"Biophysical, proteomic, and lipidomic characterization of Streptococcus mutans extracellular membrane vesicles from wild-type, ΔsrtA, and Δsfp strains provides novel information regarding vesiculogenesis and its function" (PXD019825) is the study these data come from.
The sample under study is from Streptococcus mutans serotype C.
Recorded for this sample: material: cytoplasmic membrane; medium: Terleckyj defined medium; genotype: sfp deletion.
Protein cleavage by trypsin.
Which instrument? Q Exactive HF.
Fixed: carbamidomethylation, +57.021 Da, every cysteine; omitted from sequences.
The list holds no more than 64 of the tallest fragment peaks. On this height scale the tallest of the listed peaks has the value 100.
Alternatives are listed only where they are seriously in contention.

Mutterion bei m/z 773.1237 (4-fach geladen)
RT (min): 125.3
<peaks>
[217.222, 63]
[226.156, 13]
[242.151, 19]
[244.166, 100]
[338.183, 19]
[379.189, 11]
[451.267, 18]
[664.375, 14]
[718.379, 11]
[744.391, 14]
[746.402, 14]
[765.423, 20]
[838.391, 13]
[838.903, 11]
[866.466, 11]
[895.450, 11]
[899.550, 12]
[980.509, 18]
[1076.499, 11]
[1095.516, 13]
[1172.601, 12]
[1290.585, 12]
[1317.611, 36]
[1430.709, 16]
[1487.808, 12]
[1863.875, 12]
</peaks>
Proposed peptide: LQMDLLGHDFFIYTDANDNTTNVLYR
P(correct): 90%
Competing matches: none close
Chemical formula: C138H205N35O44S | Theoretical neutral mass: 3088.4600 Da | Explained intensity: 37% | Protein match: Ribosome hibernation promoting factor (raiA, A0AAX1K1E3) | Residues: 145-170 | Organism: Streptococcus mutans | Order taken from the database: L1-Q2, M3-F11, Y13-D18, N22-V23, Y25-R26
Marked peaks:
b11+	1317.611
y6+	765.423
b2+	242.151
y2+	338.183
y8+	980.509
y3+	451.267
b12+	1430.709
y5+	664.375
b16-NH3+	1863.875
y7+	866.466
b14-H2O++	838.903